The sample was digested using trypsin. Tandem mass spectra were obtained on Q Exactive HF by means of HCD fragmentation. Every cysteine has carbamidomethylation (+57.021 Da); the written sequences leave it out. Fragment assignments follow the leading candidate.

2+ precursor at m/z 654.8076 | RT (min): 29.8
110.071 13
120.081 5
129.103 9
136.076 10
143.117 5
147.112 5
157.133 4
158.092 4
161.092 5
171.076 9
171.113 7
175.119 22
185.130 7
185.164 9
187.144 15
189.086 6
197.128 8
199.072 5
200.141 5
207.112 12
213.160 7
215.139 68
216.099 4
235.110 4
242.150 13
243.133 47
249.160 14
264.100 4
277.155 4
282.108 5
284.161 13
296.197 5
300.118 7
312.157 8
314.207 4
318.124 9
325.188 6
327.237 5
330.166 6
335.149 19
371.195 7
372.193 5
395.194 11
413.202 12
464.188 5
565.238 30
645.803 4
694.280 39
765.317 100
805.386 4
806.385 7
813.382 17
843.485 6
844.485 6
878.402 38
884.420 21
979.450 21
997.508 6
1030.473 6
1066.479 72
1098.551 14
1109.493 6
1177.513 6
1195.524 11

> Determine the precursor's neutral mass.
It comes to 1307.601 Da, via (m/z − 1.00728) × 2.

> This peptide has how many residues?
Residue count: 11.

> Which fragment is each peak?
- 175.12: y1 +R
- 335.15: y2 +C
- 464.19: y3 +E
- 565.24: y4 +T
- 694.28: y5 +E
- 765.32: y6 +A
- 878.40: y7 +L
- 979.45: y8 +T
- 1066.48: y9 +S
- 1195.52: y10 +E
- 243.13: b2 +LE
- 330.17: b3 +S
- 158.09: y1-NH3
- 318.12: y2-NH3
- 1177.51: y10-H2O
- 312.16: b3-H2O
- 413.20: b4-H2O
- 215.14: a2
- 645.80: prec-H2O++
- 157.13: internal-LA-CO
- 161.09: internal-ST-CO
- 171.08: internal-ST-H2O
- 185.13: internal-LA
- 189.09: internal-ST

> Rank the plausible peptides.
LESTLAETECR
Probability: 99%

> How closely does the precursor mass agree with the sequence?
theoretical_mz=654.8086; error=-1.6 ppm.

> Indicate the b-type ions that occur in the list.
b2 and b3.